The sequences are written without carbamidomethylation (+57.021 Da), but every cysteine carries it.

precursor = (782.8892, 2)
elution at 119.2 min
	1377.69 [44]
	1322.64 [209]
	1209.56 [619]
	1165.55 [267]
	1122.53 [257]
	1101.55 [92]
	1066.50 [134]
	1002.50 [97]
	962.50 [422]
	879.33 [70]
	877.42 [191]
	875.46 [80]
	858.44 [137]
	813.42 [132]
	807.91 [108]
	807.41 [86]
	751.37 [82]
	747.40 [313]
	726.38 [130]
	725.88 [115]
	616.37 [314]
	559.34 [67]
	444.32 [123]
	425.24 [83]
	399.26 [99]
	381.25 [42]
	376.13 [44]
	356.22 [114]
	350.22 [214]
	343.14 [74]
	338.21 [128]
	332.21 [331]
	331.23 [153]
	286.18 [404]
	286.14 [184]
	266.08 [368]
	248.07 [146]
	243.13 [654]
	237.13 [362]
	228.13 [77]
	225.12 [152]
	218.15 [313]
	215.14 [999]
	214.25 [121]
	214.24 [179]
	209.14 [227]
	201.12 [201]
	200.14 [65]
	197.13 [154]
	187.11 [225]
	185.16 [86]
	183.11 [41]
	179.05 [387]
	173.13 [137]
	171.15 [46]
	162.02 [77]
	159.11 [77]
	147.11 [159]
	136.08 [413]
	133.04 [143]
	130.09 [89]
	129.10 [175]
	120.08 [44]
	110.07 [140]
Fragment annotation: 129.10 (y1-18), 130.09 (y1-17), 133.04 (imm(C(cam))), 147.11 (y1), 200.14 (y2-18), 201.12 (y2-17), 215.14 (a2), 218.15 (y2), 225.12 (b2-18), 243.13 (b2), 248.07 (internal SC), 286.14 (internal GDI), 331.23 (y3), 338.21 (b3-18), 356.22 (b3), 376.13 (internal CSQ), 425.24 (b4-18), 444.32 (y4), 559.34 (y5), 616.37 (y6), 747.40 (y7), 858.44 (y8-17), 875.46 (y8), 962.50 (y9), 1122.53 (y10), 1209.56 (y11), 1322.64 (y12)
Match: E(me)VLSCSQMGDIIAK
Chance of being right: 90%
Modifications: methylation on E1 | Elemental formula: C65H113N17O23S2 | Monoisotopic mass: 1563.7637 Da | Precursor error: +0.1 ppm | Matched intensity: 52%

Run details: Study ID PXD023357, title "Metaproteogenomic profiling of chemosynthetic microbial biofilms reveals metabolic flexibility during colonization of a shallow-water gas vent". Sample details: organism: microbial mat metagenome (Epsilon- and Gammaproteobacteria); material: filamentous microbial biofilm; setting: shallow-water marine gas vent, about 3 m depth; extract: total protein, Laemmli buffer and urea, in-gel trypsin digest; method: label-free nanoLC-MS/MS, C18, Q Exactive HF, data-dependent acquisition. Protein cleavage by trypsin.